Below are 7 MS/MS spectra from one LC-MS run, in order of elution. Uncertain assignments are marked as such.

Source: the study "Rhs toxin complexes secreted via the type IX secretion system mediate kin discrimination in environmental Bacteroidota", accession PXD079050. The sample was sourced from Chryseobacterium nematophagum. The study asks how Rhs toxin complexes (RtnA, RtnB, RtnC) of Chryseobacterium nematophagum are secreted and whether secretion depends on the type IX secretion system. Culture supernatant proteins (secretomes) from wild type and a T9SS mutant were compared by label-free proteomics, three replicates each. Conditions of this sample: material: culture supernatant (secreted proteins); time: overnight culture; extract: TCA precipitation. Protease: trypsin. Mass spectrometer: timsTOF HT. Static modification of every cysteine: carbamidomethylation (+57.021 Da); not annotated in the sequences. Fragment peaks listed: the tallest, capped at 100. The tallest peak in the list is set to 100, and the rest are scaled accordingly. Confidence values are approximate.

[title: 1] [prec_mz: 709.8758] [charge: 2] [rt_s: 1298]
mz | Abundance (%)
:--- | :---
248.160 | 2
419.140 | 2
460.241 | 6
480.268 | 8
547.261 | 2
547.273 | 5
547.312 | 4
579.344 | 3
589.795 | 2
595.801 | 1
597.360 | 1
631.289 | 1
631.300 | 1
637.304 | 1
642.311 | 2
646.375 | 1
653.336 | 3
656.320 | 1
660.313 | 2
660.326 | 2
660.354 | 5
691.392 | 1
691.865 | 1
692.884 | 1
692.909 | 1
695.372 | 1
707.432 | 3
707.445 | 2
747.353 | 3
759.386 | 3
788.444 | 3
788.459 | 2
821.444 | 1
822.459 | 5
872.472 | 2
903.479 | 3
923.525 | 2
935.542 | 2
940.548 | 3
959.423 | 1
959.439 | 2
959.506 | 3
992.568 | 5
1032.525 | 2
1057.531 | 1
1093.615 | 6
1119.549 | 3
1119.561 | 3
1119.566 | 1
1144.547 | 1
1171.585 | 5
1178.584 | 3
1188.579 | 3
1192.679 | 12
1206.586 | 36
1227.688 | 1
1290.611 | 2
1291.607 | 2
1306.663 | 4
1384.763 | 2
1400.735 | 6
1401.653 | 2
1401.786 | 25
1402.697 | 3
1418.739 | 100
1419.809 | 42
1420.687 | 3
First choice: LVSSEDKISPDTK, 0.99
Modifications: none
Chemical formula: C60H103N15O24
Explained intensity: 50%
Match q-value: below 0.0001
Assigned peaks: 1418.739: p+; 1206.586: y11+; 460.241: y4+; 547.273: y5+; 1171.585: b11+; 660.354: y6+; 759.386: b7+; 1188.579: y11-H2O+; 653.336: y12++; 903.479: y8+; 1119.549: y10+; 959.506: b9+; 1032.525: y9+; 788.459: y7+; 419.140: int(SSED); 872.472: b8+; 248.160: y2+; 631.289: b6+

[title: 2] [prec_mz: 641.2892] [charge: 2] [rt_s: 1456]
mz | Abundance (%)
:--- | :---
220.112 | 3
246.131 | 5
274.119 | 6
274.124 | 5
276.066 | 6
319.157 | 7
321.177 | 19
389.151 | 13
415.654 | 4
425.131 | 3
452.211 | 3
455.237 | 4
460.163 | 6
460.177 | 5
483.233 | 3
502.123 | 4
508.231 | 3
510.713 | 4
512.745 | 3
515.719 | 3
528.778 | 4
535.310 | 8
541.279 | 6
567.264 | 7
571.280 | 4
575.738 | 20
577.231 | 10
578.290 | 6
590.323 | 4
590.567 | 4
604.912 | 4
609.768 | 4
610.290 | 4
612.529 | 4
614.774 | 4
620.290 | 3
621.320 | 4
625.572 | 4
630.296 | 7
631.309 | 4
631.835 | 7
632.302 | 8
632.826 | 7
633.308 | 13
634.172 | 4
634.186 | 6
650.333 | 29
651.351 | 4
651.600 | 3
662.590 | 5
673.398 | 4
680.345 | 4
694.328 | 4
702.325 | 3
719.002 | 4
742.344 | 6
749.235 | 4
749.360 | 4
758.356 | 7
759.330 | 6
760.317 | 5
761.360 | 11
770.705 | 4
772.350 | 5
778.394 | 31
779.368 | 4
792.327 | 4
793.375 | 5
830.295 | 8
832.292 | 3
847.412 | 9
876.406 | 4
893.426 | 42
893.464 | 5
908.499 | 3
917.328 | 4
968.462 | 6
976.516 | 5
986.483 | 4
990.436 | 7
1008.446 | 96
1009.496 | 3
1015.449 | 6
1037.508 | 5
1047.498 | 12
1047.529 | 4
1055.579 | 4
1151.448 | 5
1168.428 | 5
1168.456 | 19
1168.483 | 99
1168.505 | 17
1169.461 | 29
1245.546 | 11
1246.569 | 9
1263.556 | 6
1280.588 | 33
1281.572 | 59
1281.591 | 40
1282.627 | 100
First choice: LDHFTQDDYK, 0.60
Assigned peaks: 1168.483: y9+; 1281.572: p+; 575.738: y9-H2O++; 742.344: b6+; 1151.448: y9-NH3+

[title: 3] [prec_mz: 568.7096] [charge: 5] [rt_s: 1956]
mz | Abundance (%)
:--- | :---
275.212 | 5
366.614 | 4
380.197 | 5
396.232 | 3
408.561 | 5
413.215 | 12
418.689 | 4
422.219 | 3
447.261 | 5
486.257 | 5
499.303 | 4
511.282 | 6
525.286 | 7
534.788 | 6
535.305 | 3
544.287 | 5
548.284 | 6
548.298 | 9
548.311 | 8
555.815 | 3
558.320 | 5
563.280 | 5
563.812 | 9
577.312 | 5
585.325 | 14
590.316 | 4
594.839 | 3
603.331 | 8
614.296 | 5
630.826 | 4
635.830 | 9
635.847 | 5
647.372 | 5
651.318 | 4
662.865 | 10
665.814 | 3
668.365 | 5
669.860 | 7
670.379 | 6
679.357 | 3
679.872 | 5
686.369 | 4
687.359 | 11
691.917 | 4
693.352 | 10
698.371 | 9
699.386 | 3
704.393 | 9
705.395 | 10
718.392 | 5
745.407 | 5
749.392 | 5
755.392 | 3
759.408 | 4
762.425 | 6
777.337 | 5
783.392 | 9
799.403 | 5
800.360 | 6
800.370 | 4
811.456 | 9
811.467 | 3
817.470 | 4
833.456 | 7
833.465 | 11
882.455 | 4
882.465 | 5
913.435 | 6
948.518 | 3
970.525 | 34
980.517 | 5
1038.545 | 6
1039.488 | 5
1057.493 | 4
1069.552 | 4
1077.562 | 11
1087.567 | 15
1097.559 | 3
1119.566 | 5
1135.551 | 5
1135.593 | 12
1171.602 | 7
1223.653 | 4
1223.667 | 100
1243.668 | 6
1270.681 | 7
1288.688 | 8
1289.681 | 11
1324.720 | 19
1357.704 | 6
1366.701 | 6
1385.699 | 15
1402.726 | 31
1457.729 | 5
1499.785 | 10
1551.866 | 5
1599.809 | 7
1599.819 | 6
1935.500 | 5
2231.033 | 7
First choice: KEEVVM(ox)KLDVTNLTPGVHAVHIHEK, 0.99
Modifications: oxidation on M6
Chemical formula: C125H207N35O38S
Explained intensity: 44%
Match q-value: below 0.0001
Protein match: Superoxide dismutase family protein (D1631_03185, A0A3M7TDQ3)
Assigned peaks: 1223.667: y11+; 970.525: y8+; 1402.726: b12+; 1324.720: y12+; 1385.699: b12-NH3+; 585.325: b5+; 413.215: y3+; 833.465: y7+; 1289.681: b11+ M+1; 693.352: b12-NH3++; 662.865: y12++; 563.812: y10++; 603.331: y11-H2O++; 1288.688: b11+; 1270.681: b11-H2O+; 762.425: y6+; 1599.819: b14-NH3+; 408.561: y11+++; 745.407: y6-NH3+; 668.365: b6-CH4SO+; 635.847: b11-H2O++; 486.257: b4+; 422.219: b7-NH3++; 535.305: y9++

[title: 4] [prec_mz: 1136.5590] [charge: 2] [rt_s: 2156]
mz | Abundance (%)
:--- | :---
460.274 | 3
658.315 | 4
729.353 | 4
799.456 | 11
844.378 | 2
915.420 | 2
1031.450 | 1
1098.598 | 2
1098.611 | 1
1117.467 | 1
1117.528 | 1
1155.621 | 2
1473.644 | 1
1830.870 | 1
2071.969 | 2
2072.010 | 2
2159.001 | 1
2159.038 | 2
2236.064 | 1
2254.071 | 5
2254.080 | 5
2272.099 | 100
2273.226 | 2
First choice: ISGGGASQADADSGPTTPEIEALK, 0.90
Modifications: none
Chemical formula: C94H154N26O39
Explained intensity: 86%
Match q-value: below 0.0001
Protein match: Tetratricopeptide repeat protein (D1632_17585, A0A3M7L824)
Assigned peaks: 2272.099: p+; 799.456: y7+; 729.353: b9+; 658.315: b8+; 460.274: y4+; 1155.621: y11+; 915.420: b11+; 2071.969: y22+; 1098.598: y10+; 844.378: b10+; 2159.001: y23+; 1117.467: b13+; 1473.644: b17+

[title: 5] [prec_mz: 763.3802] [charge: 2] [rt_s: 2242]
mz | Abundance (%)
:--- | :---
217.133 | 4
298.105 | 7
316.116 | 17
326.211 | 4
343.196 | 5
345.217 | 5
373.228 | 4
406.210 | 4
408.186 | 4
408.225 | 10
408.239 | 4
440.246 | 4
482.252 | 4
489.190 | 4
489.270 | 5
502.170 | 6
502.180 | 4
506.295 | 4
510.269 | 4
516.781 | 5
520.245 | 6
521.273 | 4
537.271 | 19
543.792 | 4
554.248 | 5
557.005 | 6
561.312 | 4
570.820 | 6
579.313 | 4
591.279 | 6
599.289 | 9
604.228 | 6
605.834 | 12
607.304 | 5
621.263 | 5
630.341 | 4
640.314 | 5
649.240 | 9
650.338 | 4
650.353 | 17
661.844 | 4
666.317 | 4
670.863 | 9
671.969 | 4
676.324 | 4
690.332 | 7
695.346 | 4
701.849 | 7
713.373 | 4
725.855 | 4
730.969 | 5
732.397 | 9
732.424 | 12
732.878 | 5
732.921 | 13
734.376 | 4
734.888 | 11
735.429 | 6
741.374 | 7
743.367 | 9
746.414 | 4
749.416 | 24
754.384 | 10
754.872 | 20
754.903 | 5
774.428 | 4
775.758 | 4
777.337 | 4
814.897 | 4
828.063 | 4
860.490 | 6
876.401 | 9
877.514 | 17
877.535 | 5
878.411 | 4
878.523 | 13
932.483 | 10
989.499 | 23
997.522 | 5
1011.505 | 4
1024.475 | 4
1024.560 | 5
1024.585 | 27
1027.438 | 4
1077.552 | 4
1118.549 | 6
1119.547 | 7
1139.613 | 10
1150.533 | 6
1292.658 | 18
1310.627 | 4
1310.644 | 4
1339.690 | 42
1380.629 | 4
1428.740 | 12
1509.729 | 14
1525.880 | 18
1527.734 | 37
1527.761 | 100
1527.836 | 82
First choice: GEEADFKVIEFNK, 0.99
Modifications: none
Chemical formula: C69H104N16O23
Explained intensity: 36%
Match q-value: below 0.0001
Protein match: Small ribosomal subunit protein bS1 (D1631_12990, A0A3M7L991)
Assigned peaks: 1339.690: y11+; 1024.585: y8+; 749.416: y6+; 989.499: b9+; 754.872: p-NH3++; 537.271: y4+; 650.353: y5+; 316.116: b3+; 877.514: y7+; 878.523: y7+ M+1; 605.834: y10++; 1139.613: y9+; 408.225: y3+; 754.384: p-H2O++; 876.401: b8+; 732.397: y6-NH3+; 649.240: b6+; 690.332: b12++; 298.105: b3-H2O+; 1119.547: b10+ M+1; 520.245: y4-NH3+; 860.490: y7-NH3+; 1118.549: b10+; 489.270: int(VIEF); 502.180: b5+; 777.337: b7+; 561.312: y9-H2O++; 725.855: y12-H2O++; 661.844: y11-NH3++

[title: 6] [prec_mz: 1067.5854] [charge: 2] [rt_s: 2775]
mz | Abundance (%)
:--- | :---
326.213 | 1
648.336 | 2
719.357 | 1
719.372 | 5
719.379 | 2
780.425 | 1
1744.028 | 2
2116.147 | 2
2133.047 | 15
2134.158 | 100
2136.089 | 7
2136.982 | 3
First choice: FEDKKAPVTVANFIGLAEGK, 0.60
Assigned peaks: 2134.158: p+; 719.372: b6+; 648.336: b5+

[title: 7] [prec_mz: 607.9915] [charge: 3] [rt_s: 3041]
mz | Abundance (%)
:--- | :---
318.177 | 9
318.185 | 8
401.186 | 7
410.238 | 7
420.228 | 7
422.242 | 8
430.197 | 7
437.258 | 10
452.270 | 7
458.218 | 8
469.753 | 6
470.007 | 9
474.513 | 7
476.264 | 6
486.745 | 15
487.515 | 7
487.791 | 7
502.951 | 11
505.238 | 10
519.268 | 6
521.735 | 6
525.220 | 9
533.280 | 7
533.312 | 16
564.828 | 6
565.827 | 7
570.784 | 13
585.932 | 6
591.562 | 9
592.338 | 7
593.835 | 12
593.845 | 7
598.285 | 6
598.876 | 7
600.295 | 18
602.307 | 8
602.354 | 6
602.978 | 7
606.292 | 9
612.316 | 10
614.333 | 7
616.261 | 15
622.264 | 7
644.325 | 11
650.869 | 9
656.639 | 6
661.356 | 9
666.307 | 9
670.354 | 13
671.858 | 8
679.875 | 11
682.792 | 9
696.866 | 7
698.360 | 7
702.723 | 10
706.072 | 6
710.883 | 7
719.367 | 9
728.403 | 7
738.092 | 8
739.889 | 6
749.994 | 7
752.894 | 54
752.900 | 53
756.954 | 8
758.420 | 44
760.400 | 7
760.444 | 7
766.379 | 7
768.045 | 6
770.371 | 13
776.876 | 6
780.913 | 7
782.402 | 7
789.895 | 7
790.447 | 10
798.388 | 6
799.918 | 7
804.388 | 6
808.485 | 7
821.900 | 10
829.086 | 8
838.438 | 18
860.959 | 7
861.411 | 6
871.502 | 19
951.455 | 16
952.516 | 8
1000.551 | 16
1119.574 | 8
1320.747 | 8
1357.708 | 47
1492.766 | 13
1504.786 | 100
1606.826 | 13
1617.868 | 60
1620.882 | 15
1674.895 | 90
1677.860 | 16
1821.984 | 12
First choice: FGIFGDGKELPQLAMAK, 0.99
Modifications: none
Chemical formula: C84H132N20O23S
Explained intensity: 43%
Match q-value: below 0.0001
Assigned peaks: 1504.786: y14+; 1674.895: y16+; 1617.868: y15+; 752.894: y14++; 1357.708: y13+; 758.420: y7+; 871.502: y8+; 838.438: b16++; 533.312: y5+; 1000.551: y9+; 951.455: b9+; 670.354: y13-H2O++; 612.316: int(PQLAMA); 318.185: b3+; 602.307: p-NH3+++; 420.228: y4+; 430.197: int(DGKE); 410.238: int(PQLA); 564.828: y10++